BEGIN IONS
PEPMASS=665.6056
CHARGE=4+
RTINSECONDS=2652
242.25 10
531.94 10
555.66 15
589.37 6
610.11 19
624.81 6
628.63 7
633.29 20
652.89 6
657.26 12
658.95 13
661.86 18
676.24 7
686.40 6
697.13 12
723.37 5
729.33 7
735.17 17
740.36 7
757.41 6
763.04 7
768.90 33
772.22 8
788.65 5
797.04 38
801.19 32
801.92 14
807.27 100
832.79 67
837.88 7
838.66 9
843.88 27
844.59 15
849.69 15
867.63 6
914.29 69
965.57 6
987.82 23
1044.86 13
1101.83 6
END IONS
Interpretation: LQDTNNFYAGGQTKRPPKLGQIGR
Posterior probability: 99%
Modifications: none
Monoisotopic mass: 2658.3990 Da
Share of listed intensity explained: 54%
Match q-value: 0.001
Neutral mass: 2658.393 Da
Assignments: y9 = 965.57 | y12++ = 676.24 | y13++ = 740.36 | y14++ = 768.90 | y15++ = 797.04 | y15+++ = 531.94 | y16++ = 832.79 | y16+++ = 555.66 | y17++ = 914.29 | y17+++ = 610.11 | y18++ = 987.82 | y18+++ = 658.95 | y19++ = 1044.86 | y20++ = 1101.83 | y20+++ = 735.17 | y23+++ = 849.69 | b2 = 242.25 | b6 = 686.40 | b13-H2O++ or y19+++ = 697.13

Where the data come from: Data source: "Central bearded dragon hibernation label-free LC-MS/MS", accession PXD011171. Sample: Pogona vitticeps. The study profiles transcriptome and proteome changes across the hibernation season in a reptile, the central bearded dragon. Brain, heart and skeletal muscle were taken from three male animals per time point; proteomics compared late hibernation with 2 months post-arousal using label-free quantification. Enzyme: trypsin. Spectra from Orbitrap Fusion Lumos. Fragment m/z values are accurate only to about 0.5.